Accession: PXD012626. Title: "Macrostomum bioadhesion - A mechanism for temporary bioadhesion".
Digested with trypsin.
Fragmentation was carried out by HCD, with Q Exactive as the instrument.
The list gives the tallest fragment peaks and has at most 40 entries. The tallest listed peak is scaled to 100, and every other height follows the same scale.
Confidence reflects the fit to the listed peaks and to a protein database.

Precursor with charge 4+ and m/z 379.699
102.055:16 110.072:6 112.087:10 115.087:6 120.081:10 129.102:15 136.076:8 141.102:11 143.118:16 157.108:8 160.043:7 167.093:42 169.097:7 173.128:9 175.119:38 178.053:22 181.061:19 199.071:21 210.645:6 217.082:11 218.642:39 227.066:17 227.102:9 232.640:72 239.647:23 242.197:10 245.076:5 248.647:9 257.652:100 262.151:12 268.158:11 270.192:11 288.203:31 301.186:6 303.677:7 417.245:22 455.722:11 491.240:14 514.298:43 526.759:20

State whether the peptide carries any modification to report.
Yes, namely carbamidomethylation on H3.

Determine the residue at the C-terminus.
R, arginine.

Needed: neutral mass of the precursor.
1514.767 Da. Working: subtract the proton mass 1.00728 from the m/z, then multiply by 4.

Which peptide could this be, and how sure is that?
1) RIH(cam)AASSEEFRR - 0.85

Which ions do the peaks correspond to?
102.055 -> Imm-E; 110.072 -> Imm-H; 112.087 -> Imm-R-NH3; 120.081 -> Imm-F; 157.108 -> y1-H2O; 175.119 -> y1; 232.640 -> b3++; 239.647 -> y3++; 242.197 -> a2; 268.158 -> b4++; 270.192 -> b2; 303.677 -> b5++; 455.722 -> y7++; 491.240 -> y8++; 526.759 -> y9++

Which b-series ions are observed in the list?
b2, b3, b4 and b5.